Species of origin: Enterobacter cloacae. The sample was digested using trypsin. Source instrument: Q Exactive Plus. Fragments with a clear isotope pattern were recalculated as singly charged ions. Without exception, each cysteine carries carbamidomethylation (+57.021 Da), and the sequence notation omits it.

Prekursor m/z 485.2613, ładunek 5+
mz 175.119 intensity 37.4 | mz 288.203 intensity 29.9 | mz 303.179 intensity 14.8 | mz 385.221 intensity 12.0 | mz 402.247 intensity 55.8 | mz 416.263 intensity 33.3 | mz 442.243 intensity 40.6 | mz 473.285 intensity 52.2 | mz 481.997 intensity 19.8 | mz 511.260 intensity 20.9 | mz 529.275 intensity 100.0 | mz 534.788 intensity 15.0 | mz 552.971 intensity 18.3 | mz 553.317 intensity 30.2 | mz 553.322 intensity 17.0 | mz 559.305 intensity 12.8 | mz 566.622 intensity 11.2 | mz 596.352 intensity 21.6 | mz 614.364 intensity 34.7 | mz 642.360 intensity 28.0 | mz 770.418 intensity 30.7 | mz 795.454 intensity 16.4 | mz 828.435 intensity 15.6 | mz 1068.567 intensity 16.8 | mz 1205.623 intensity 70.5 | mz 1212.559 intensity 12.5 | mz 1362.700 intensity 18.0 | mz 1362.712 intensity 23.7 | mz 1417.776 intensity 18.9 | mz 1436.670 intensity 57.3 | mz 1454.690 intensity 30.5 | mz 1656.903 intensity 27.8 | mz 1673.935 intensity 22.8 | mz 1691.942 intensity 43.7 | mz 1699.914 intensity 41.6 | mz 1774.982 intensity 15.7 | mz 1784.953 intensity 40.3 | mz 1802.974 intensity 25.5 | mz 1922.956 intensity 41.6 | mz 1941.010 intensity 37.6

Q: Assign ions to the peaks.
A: 175.119 -> y(1)+ +R; 288.203 -> y(2)+ +I; 402.247 -> y(3)+ +N; 473.285 -> y(4)+ +A; 442.243 -> b(4)+; 529.275 -> b(5)+ +S; 642.360 -> b(6)+ +I; 770.418 -> b(7)+ +Q; 1417.776 -> b(12)+; 1802.974 -> b(16)+; 385.221 -> y(3)-NH3+; 828.435 -> y(8)-CH4SO+; 1362.712 -> y(12)-CH4SO+; 511.260 -> b(5)-H2O+; 1656.903 -> b(15)-H2O+; 1784.953 -> b(16)-H2O+; 614.364 -> a(6)+; 1774.982 -> a(16)+

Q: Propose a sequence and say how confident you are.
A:
* GRLDSIQLLHFHLGSQM[Oxidation]ANIR | 99%